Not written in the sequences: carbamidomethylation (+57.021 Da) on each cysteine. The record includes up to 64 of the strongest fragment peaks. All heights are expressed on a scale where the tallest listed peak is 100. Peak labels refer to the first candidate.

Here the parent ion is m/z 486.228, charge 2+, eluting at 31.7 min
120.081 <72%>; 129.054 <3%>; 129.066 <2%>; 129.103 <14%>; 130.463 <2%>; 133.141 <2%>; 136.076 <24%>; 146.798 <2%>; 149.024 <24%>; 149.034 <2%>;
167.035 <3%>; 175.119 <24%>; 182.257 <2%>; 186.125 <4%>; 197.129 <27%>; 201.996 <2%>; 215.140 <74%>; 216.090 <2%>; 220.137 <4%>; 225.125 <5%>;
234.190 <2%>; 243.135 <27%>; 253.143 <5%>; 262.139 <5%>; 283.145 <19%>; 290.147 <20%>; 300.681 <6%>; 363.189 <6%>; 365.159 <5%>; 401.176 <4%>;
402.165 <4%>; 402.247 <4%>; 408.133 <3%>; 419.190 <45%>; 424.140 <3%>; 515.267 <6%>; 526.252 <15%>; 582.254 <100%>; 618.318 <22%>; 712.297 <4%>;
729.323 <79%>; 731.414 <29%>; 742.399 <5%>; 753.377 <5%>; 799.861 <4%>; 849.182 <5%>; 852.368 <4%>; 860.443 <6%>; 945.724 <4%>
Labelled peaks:
175.119 y1 +R
290.147 y2 +D
419.190 y3 +E
582.254 y4 +Y
729.323 y5 +F
243.135 b2 +EL
401.176 y3-H2O
402.165 y3-NH3
712.297 y5-NH3
225.125 b2-H2O
215.140 a2
120.081 Imm-F
136.076 Imm-Y
Interpretation: ELFYEDR, highly likely, 85%; none of these, less likely, 15%
Chemical formula: C44H62N10O15; Cleavages seen: 5 of 6; Observed mass: 970.441 Da; Residues whose order the peaks leave open: E1-L2

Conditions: The analysed material came from Homo sapiens. Cleavage enzyme: trypsin. These are HCD spectra.